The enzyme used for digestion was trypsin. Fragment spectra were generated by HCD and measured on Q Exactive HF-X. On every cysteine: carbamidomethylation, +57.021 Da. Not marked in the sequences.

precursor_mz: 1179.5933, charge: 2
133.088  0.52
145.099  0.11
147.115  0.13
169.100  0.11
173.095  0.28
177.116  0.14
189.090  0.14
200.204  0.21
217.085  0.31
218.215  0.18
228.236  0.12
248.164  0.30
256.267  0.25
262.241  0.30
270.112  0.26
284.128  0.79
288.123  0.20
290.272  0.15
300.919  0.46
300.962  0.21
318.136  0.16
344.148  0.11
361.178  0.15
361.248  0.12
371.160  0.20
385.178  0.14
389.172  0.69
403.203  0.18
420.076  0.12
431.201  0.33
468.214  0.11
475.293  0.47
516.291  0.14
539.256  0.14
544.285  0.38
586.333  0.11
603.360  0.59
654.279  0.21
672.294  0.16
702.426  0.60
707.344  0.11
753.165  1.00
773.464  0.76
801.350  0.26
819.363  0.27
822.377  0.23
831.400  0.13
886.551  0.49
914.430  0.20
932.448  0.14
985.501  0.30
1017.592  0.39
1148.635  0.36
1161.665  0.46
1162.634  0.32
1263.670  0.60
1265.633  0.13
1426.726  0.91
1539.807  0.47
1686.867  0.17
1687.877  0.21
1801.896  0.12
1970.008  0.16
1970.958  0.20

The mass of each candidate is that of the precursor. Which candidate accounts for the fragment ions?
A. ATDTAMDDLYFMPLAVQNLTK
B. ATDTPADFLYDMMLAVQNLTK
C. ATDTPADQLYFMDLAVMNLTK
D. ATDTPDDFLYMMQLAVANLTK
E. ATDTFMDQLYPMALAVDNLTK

B, ATDTPADFLYDMMLAVQNLTK.

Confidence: almost certain, 99%
Annotated peaks:
145.099 a2
147.115 y1
169.100 internal PA
173.095 b2
189.090 internal TD-CO
217.085 internal TD
248.164 y2
270.112 b3-H2O
284.128 internal PAD
288.123 b3
318.136 internal TDT
361.178 a4
361.248 y3
371.160 b4-H2O
385.178 internal DTPA
389.172 b4
431.201 internal PADF
468.214 b5-H2O
475.293 y4
539.256 b6-H2O
544.285 internal PADFL
586.333 y5-NH3
603.360 y5
654.279 b7-H2O
672.294 b7
702.426 y6
773.464 y7
801.350 b8-H2O
819.363 b8
886.551 y8
914.430 b9-H2O
932.448 b9
985.501 y17 2+
1017.592 y9
1148.635 y10
1263.670 y11
1426.726 y12
1539.807 y13
1686.867 y14
1687.877 y14 iso1
1801.896 y15
1970.008 y17